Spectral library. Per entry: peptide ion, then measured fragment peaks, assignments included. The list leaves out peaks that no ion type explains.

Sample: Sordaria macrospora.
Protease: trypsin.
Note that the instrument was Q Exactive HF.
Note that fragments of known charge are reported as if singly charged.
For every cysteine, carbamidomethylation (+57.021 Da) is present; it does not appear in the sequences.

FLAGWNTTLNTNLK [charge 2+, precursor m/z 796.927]
120.081 100 immonium F
129.103 23 y1-H2O
130.086 9 y1-NH3
147.113 14 y1
159.092 36 immonium W
216.096 10 NT internal
233.165 86 a2
242.150 23 LAG internal
261.160 54 b2
332.195 10 b3
374.232 8 y3
475.287 11 y4
589.333 14 y5
672.316 27 b6-NH3
702.411 9 y6
803.469 13 y7
904.516 11 y8
1018.558 24 y9
1261.648 7 y11
1332.682 11 y12
Probability correct: 99%

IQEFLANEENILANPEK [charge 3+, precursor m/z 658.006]
147.113 34 y1
242.150 44 b2
371.192 10 b3
373.209 100 y3
487.252 23 y4
518.257 10 b4
558.290 58 y5
671.381 62 y6
702.389 9 b6
898.498 13 y8
Probability correct: 99%